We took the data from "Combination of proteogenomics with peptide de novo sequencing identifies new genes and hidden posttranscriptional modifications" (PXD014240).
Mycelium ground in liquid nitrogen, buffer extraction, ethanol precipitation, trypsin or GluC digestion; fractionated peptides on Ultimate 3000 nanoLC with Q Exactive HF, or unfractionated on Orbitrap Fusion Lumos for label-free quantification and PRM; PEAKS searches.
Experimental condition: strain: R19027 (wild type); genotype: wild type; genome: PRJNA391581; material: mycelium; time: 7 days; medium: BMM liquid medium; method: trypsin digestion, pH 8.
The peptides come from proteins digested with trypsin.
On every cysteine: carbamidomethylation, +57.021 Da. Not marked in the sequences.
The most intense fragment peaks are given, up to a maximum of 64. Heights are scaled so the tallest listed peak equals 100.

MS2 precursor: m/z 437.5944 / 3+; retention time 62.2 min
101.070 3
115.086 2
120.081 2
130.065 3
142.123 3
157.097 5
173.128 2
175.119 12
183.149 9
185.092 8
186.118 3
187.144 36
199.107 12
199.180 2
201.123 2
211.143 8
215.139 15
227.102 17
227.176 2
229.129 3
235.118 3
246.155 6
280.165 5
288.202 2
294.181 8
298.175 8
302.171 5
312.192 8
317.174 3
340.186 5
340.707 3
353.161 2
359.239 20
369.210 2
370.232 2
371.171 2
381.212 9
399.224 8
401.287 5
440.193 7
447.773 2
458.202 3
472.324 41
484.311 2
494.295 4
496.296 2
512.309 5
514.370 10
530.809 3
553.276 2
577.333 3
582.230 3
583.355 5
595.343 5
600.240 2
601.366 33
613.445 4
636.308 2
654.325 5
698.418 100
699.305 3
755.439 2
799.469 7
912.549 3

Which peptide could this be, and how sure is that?
TLSPLTPEIIAR 0.99

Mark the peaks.
m/z 698.418: y6+
m/z 472.324: y4+
m/z 187.144: a2+
m/z 601.366: y5+
m/z 359.239: y3+
m/z 227.102: int. PE
m/z 215.139: b2+
m/z 175.119: y1+
m/z 199.107: int. TP
m/z 381.212: b4-H2O+
m/z 183.149: int. PL-CO
m/z 185.092: int. SP
m/z 312.192: int. PLT
m/z 298.175: int. LSP
m/z 399.224: b4+
m/z 294.181: int. PLT-H2O
m/z 211.143: int. PL
m/z 799.469: y7+
m/z 246.155: y2+
m/z 340.186: int. PEI
m/z 302.171: b3+
m/z 595.343: b6-H2O+
m/z 157.097: int. SP-CO
m/z 583.355: y5-H2O+
m/z 280.165: int. LSP-H2O
m/z 512.309: b5+
m/z 494.295: b5-H2O+
m/z 229.129: y2-NH3+
m/z 912.549: y8+
m/z 340.707: y6-H2O++
m/z 199.180: int. II-CO
m/z 173.128: int. LS-CO
m/z 496.296: y9-H2O++
m/z 227.176: int. II
m/z 484.311: a5+
m/z 201.123: int. LS
m/z 447.773: y8-H2O++